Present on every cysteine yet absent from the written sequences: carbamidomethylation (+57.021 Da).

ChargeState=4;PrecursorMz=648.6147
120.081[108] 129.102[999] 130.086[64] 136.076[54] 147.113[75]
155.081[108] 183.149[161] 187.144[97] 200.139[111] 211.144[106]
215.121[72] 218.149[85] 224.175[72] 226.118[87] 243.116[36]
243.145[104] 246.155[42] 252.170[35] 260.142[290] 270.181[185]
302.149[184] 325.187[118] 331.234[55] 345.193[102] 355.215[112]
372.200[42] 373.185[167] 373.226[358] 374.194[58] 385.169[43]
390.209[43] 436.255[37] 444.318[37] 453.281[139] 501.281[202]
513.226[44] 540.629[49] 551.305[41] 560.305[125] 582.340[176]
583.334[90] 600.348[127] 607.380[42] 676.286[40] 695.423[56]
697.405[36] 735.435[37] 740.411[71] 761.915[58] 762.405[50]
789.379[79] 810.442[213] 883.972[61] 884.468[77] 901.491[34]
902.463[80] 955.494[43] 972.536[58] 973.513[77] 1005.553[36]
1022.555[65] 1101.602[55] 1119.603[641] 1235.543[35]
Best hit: MKIPLNKFPGFAKPGTEQYLLAK
Reliability: almost certain
Competing matches: n/a
Mods: none | Molecular formula: C123H195N29O30S | Calculated mass: 2590.4345 Da | Precursor error: -1.9 ppm | Backbone bonds with an ion: 14 of 22 | Source protein: Sorting nexin-9 (SNX9, Q9Y5X1) | Measured neutral mass: 2590.430 Da | Order taken from the database: M1-K2, P4-N6, G10-K13, G15-E17
Explained peaks: y1-H2O+ (129.102), y10+ (1119.603), b3+ (373.226), b2+ (260.142), y15++ (810.442), int PGFAK (501.281), int FPG (302.149), int PGFA (373.185), int PLNK (453.281), int PLNKF (600.348), y10++ (560.305), int PLN (325.187), b3-H2O+ (355.215), y2-H2O+ (200.139), imm. F (120.081), y2+ (218.149), y16++ isotope (884.468), y1+ (147.113), y20+++ (740.411), y9+ (1022.555), y1-NH3+ (130.086), y16++ (883.972), y14++ (761.915), y3+ (331.234), imm. Y (136.076), y15+++ (540.629), int PGTEQ (513.226), int PGTE (385.169), y5+ (607.380), y10-H2O++ (551.305), y6+ (735.435), y4+ (444.318), b2-NH3+ (243.116), b6+ (697.405)

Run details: Derived from Homo sapiens. Dissociation method: HCD.